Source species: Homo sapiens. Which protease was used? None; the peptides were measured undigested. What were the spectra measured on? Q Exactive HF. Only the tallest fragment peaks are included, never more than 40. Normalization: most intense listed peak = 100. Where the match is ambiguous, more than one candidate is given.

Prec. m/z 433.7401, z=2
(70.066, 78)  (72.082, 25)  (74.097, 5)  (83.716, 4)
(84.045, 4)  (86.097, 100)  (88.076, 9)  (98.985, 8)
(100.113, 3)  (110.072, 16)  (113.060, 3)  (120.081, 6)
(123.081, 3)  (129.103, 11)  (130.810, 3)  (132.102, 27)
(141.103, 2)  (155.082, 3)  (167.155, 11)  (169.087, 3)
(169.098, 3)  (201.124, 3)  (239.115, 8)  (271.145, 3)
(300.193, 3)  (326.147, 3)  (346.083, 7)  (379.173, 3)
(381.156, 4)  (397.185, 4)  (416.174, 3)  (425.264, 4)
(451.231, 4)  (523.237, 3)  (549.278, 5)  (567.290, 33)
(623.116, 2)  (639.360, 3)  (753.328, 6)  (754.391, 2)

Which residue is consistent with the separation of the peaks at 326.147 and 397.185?
The residue matching the gap of 71.038 is alanine (A), residue mass 71.037.

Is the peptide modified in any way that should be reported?
Nope.

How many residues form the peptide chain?
A total of 9 residues.

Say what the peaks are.
132.10 = y1, 300.19 = y3, 239.12 = b2, 326.15 = b3, 397.19 = b4, 567.29 = b6, 379.17 = b4-H2O, 549.28 = b6-H2O, 141.10 = int PA-CO, 155.08 = int GP, 169.10 = int PA, 70.07 = imm(P), 86.10 = imm(L/I), 110.07 = imm(H)

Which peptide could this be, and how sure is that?
THSALGPAL
Estimated probability: 99%